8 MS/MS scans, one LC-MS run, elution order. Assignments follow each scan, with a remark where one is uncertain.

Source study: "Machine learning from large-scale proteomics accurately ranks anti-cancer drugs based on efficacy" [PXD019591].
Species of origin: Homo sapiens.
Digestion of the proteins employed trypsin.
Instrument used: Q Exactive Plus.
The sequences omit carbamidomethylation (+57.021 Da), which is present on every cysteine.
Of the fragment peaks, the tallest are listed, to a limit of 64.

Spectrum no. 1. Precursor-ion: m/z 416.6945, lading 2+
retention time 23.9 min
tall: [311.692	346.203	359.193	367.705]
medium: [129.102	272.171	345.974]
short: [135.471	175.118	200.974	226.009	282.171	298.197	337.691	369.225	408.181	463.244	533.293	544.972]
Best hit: no reliable match

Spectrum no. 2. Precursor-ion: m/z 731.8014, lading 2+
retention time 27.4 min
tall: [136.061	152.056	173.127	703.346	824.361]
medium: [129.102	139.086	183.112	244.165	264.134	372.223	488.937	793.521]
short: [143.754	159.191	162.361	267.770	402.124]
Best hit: VTSSMSS(+79.97)PSM(+15.99)QPK
Conf.: 35%
Next best: VT(+79.97)SSMSSPSM(+15.99)QPK (confidence 25%); VTSSMS(+79.97)SPSM(+15.99)QPK (confidence 15%); VTSS(+79.97)MSSPSM(+15.99)QPK (confidence 10%)
The peaks do not settle the modification site.
Identified fragments, assuming the first: 129.102 -> y1-H2O; 173.127 -> a2; 183.112 -> b2-H2O; 244.165 -> y2; 372.223 -> y3; 703.346 -> y6

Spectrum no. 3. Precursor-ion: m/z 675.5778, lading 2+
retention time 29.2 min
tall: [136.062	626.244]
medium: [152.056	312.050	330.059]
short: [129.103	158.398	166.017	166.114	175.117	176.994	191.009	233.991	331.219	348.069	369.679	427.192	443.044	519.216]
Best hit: unidentified

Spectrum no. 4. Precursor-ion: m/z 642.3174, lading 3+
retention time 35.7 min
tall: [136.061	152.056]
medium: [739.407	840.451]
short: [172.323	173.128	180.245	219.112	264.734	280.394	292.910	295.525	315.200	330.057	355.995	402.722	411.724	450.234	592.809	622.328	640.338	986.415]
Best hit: ESRPGLVTVTSSQST(+79.97)PAK
Conf.: 35%
Next best: ESRPGLVTVTSSQS(+79.97)TPAK (confidence 15%); ESRPGLVTVTS(+79.97)SQSTPAK (confidence 15%); ESRPGLVTVTSS(+79.97)QSTPAK (confidence 15%)
The peaks do not settle the modification site.
Identified fragments, assuming the first: 315.200 -> y3; 411.724 -> b8-H2O++; 622.328 -> b6-H2O; 640.338 -> b6; 739.407 -> b7; 840.451 -> b8; 986.415 -> y9

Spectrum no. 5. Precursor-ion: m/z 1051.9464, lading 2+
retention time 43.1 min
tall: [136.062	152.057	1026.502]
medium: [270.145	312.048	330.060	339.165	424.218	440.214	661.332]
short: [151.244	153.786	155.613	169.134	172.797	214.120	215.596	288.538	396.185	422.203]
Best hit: TPAS(+79.97)TPVSGTPQAS(+79.97)PM(+15.99)IER
Conf.: 35%
Next best: TPAST(+79.97)PVSGTPQAS(+79.97)PM(+15.99)IER (confidence 25%); TPASTPVS(+79.97)GTPQAS(+79.97)PM(+15.99)IER (confidence 15%); TPASTPVSGT(+79.97)PQAS(+79.97)PM(+15.99)IER (confidence 10%)
The peaks do not settle the modification site.
Identified fragments, assuming the first: 270.145 -> b3; 339.165 -> b4-H3PO4; 440.214 -> b5-H3PO4; 661.332 -> y5; 1026.502 -> y9-H3PO4

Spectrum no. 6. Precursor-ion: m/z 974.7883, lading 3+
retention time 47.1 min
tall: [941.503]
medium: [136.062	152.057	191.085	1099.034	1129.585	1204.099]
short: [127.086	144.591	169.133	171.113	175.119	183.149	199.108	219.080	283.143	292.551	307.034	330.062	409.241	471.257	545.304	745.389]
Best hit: M(+15.99)APTPIPTRS(+79.97)PSDSSTASTPVAEQIER
Conf.: 25%
Next best: M(+15.99)APT(+79.97)PIPTRSPSDSSTASTPVAEQIER (confidence 10%); M(+15.99)APTPIPTRSPSDS(+79.97)STASTPVAEQIER (confidence 5%); M(+15.99)APTPIPTRSPSDSS(+79.97)TASTPVAEQIER (confidence 5%)
The peaks do not settle the modification site.
Identified fragments, assuming the first: 171.113 -> internal-VA; 175.119 -> y1; 191.085 -> a2; 199.108 -> internal-PT; 219.080 -> b2; 409.241 -> internal-PTPI; 471.257 -> y8++; 545.304 -> y4; 745.389 -> y6; 941.503 -> y8; 1129.585 -> y10

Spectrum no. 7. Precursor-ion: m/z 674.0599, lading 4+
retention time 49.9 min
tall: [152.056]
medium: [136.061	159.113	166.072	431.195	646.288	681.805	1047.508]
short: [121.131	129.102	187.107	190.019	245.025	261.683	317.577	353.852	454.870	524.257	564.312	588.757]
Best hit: unknown

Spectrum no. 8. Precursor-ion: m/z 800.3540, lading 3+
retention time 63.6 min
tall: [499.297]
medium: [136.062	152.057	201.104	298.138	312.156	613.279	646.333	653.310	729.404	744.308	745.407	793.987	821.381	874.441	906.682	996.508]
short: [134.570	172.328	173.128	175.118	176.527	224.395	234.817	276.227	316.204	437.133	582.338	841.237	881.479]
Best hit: ALGCCS(+79.97)LPAESLDAEVM(+15.99)PQVR
Conf.: 45%
Next best: ALGCCSLPAES(+79.97)LDAEVM(+15.99)PQVR (confidence 40%)
The peaks do not settle the modification site.
Identified fragments, assuming the first: 175.118 -> y1; 298.138 -> internal-PAE; 499.297 -> y4; 582.338 -> y5-CH4SO; 613.279 -> internal-PAESLD; 646.333 -> y5; 744.308 -> b7-H3PO4; 745.407 -> y6; 874.441 -> y7; 881.479 -> y8-CH4SO; 996.508 -> y9-CH4SO